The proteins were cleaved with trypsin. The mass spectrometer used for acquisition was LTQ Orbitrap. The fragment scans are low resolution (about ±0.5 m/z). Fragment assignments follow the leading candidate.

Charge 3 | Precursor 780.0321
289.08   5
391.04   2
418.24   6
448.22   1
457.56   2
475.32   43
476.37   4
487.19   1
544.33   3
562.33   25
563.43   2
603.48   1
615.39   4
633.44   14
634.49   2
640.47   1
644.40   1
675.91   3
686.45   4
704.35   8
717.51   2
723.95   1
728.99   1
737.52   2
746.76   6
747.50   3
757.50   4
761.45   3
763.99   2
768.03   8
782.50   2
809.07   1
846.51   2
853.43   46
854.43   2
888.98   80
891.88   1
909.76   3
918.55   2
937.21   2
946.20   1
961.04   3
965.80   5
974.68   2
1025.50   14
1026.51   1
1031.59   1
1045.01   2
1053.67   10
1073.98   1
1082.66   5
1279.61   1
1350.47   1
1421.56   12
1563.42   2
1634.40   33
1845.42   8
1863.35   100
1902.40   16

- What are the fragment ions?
  289.08 y3; 418.24 y4; 448.22 b5; 475.32 y5; 476.37 y5 isotope; 544.33 y6-H2O; 562.33 y6; 563.43 y6 isotope; 615.39 y7-H2O; 633.44 y7; 634.49 y7 isotope; 675.91 b17++; 686.45 y8-H2O; 704.35 y8; 746.76 b19++; 757.50 y9-H2O; 782.50 b20++; 846.51 y10; 853.43 b22++; 888.98 b23++; 937.21 y24-H2O++; 961.04 b25++; 974.68 y25++; 1025.50 b26++; 1045.01 b27-H2O++; 1053.67 b27++; 1082.66 b28++; 1279.61 b16; 1421.56 b18

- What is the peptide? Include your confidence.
  GIGYGPGSGYGGGAGAAAAAAAASGEGGR
Assignment confidence: confident, 99%
Competing matches: -

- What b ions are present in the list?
  b5, b16, b17, b18, b19, b20, b22, b23, b25, b26, b27 and b28.

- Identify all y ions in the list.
  y3, y4, y5, y6, y7, y8, y10 and y25.

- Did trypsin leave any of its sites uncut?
  Zero.

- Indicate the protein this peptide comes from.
  Major ampullate spidroin 3B variant 1 (MaSp3B1, A0A8X6QY90), residues 216 to 244.